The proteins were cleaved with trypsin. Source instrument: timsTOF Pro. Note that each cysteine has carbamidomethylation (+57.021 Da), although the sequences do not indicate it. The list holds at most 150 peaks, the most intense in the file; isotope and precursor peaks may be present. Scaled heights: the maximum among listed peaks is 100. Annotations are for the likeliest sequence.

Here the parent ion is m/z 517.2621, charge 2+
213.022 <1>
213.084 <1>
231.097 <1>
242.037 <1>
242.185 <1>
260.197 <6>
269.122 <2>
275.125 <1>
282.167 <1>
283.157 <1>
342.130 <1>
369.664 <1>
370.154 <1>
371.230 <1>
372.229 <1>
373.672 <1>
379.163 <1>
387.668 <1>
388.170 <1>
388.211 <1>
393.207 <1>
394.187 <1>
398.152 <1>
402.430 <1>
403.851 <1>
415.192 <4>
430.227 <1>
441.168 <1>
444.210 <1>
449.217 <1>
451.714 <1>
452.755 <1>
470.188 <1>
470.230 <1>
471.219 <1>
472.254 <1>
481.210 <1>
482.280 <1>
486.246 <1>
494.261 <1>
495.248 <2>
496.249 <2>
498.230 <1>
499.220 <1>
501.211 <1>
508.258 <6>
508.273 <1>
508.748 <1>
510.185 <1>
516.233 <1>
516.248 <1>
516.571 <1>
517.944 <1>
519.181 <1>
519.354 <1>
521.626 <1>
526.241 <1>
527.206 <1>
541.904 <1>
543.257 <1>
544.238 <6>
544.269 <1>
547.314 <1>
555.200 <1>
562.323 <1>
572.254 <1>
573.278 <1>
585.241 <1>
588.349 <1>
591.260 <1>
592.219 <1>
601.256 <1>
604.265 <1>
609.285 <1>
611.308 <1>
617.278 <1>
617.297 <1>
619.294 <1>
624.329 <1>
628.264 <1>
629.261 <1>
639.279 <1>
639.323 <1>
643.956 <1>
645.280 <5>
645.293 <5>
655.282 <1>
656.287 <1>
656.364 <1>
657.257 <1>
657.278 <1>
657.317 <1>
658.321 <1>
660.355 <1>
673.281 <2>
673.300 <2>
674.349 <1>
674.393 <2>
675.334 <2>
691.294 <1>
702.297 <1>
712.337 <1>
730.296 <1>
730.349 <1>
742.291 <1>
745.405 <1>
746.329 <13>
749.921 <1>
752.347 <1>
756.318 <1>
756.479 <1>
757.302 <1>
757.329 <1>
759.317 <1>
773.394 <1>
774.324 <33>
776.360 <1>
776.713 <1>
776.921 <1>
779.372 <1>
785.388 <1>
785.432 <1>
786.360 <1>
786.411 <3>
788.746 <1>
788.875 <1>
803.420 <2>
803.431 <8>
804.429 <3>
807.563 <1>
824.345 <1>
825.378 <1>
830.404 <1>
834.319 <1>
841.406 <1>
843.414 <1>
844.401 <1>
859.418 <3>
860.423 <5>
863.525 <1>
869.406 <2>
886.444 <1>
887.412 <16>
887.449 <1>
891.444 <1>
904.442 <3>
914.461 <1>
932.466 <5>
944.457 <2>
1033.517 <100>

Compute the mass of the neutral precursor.
1032.510 Da; that is (m/z − 1.00728) times 2.

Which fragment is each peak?
260.197 y2, 674.393 y5, 803.431 y6, 932.466 y7, 231.097 b2, 645.280 b5, 774.324 b6, 387.668 b6^2, 887.412 b7, 444.210 b7^2, 242.185 y2-18, 371.230 y3-18, 656.364 y5-18, 786.411 y6-17, 393.207 y6-18^2, 914.461 y7-18, 213.084 b2-18, 342.130 b3-18, 498.230 b4-18, 499.220 b4-17, 628.264 b5-17, 756.318 b6-18, 757.302 b6-17, 869.406 b7-18, 746.329 a6, 859.418 a7, 508.258 precursor-18^2, 508.748 precursor-17^2, 1033.517 precursor, 415.192 int. EER, 544.238 int. EERE, 388.170 b6^2 iso1, 804.429 y6 iso1

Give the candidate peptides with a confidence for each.
TEEREQ[+0.9840]IK (99%)

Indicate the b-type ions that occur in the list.
b2, b5, b6 and b7.

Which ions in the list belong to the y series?
y2, y5, y6 and y7.

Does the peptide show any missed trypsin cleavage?
1 missed, following R4.

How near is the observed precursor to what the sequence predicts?
Compared with the calculated m/z (517.2617), the error amounts to +0.9 ppm.